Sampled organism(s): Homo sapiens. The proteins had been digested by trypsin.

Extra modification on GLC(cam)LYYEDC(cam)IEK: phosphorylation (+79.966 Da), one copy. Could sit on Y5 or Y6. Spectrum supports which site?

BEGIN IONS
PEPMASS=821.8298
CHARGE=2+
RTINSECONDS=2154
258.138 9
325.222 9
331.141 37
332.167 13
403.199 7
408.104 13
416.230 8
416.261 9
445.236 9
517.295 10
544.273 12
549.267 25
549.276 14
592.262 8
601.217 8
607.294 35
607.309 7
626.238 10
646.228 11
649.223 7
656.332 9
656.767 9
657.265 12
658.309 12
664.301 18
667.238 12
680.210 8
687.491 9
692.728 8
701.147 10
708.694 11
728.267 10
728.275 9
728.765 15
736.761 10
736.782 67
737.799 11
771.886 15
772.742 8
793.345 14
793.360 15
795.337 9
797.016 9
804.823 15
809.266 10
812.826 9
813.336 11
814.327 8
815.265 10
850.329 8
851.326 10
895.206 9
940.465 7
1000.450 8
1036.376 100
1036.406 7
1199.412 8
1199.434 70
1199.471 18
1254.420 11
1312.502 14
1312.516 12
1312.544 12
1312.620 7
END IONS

Y6 carries the modification: GLC(cam)LYY(ph)EDC(cam)IEK. Localization to Y6 is in line with b5 at 607.294 and y7 at 1036.376; localization to Y5 is not.

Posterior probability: 0.99
What each peak is: y7 1036.376; y8 1199.434; y10 2+ 736.782; b3 331.141; b5 607.294; y4 549.267; y5 664.301; y10-NH3 2+ iso1 728.765; y6 793.345; y9 2+ iso1 657.265; y9 1312.516; b9 1254.420; precursor-NH3 2+ 813.336; y10-NH3 2+ 728.267; y9 2+ 656.767; precursor-H2O 2+ 812.826; b6 850.329